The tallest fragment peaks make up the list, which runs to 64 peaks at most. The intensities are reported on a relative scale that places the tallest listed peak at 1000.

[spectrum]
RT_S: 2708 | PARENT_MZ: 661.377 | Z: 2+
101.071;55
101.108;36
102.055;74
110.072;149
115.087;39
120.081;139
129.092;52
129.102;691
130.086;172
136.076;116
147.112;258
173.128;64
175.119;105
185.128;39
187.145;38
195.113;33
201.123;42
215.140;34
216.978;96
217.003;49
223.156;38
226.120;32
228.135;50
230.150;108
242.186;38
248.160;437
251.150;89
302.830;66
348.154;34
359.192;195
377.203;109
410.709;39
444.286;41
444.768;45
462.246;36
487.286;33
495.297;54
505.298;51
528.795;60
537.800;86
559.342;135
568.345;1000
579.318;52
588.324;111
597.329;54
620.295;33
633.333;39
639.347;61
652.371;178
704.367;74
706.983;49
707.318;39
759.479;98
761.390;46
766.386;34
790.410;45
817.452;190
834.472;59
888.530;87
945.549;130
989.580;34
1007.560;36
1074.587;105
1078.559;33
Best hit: ADFRTLLKETK
Probability correct: 0.99
PTMs: none
Formula: C59H100N16O18
Calculated mass: 1320.7402 Da
Explained intensity: 68%
Source protein: Transcription elongation regulator 1 (Tcerg1, Q8CGF7)
Protein positions: 1019-1029
Organism: Mus musculus
Marked peaks: 147.112: y1 +K, 248.160: y2 +T, 377.203: y3 +E, 505.298: y4 +K, 568.345: y9²⁺, 704.367: b6, 817.452: b7 +L, 945.549: b8 +K, 1074.587: b9 +E, 537.800: b9²⁺, 588.324: b10²⁺ +T, 129.102: y1-H2O, 130.086: y1-NH3, 230.150: y2-H2O, 359.192: y3-H2O, 487.286: y4-H2O, 559.342: y9-H2O²⁺, 528.795: b9-H2O²⁺, 579.318: b10-H2O²⁺, 652.371: p-H2O²⁺, 187.145: TL-CO internal, 215.140: TL internal, 242.186: LK internal, 101.108: immonium K, 102.055: immonium E, 120.081: immonium F

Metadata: Sampled organism(s): Mus musculus. The sample: strain: NRAS-mutated mouse melanoma cells; material: cultured melanoma cells; medium: HAM F-12 with 10% fetal bovine serum; extract: anti-ARAF immunoprecipitation, on-bead tryptic digest. Proteolytic enzyme: trypsin. Setup: Q Exactive HF-X, HCD.